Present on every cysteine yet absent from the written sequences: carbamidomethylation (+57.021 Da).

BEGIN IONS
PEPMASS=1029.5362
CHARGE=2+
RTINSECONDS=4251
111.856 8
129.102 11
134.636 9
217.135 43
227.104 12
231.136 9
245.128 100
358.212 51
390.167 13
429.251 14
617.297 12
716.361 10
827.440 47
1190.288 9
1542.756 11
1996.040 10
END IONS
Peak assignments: y6 (617.297); y8 (827.440); b2 (245.128); b3 (358.212); b4 (429.251); a2 (217.135); internal PE (227.104); internal PEY (390.167); internal PEYVNL (716.361)
Potential peptides:
1. (+26)-AFLASPEYVNLPINGNGKQ (0.40)
2. anything else (0.60)
Observed mass: 2057.058 Da

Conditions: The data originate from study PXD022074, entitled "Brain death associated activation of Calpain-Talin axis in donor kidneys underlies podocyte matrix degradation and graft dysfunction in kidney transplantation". The sample was prepared from Homo sapiens. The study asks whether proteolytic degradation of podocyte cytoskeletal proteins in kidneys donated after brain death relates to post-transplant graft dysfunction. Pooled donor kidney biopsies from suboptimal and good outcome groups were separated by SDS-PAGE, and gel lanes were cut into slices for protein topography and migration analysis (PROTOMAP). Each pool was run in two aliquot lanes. Enzyme: trypsin. Data were collected on Q Exactive HF.